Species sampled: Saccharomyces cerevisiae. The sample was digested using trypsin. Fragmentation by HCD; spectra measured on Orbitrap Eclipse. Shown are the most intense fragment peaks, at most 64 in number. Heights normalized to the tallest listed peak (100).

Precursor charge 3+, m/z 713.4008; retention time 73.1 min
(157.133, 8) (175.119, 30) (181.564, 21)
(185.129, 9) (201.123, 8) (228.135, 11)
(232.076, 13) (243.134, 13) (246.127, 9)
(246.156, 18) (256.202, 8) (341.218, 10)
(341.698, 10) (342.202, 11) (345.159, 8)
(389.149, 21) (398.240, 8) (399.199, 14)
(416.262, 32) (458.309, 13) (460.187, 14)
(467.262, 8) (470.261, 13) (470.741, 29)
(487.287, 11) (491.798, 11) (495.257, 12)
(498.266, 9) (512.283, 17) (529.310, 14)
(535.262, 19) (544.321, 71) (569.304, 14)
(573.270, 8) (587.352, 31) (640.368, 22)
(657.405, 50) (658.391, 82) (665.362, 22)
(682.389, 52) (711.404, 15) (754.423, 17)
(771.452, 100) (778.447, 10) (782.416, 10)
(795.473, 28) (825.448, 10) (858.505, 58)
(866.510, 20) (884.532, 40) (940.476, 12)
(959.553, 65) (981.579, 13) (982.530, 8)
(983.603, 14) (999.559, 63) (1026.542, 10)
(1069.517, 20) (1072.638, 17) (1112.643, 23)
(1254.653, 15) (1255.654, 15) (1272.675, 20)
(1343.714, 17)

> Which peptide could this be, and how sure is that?
IAGGNVK[Acetyl]IAC[Carbamidomethyl]LDLNLQK[Acetyl]AR
Conf.: fairly confident, 90%

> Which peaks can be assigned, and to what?
a2 157.13, y1 175.12, b2 185.13, int LN 228.14, int AC[Carbamidomethyl] 232.08, y2 246.16, int LNL 341.22, b7++ 341.70, int LDL 342.20, int IAC[Carbamidomethyl] 345.16, int C[Carbamidomethyl]LD 389.15, b8++ 398.24, y3 416.26, int AC[Carbamidomethyl]LD 460.19, b6-NH3 495.26, b6 512.28, y4 544.32, y5 657.41, b7-NH3 665.36, b7 682.39, y6-NH3 754.42, y6 771.45, b8-NH3 778.45, b8 795.47, b9 866.51, y7 884.53, b18++ 982.53, y8 999.56, b10 1026.54, y9 1112.64, b12 1254.65, y10-NH3 1255.65, y10 1272.68, y11 1343.71

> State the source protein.
T-complex protein 1 subunit alpha (TCP1, P12612), residues 237 to 255.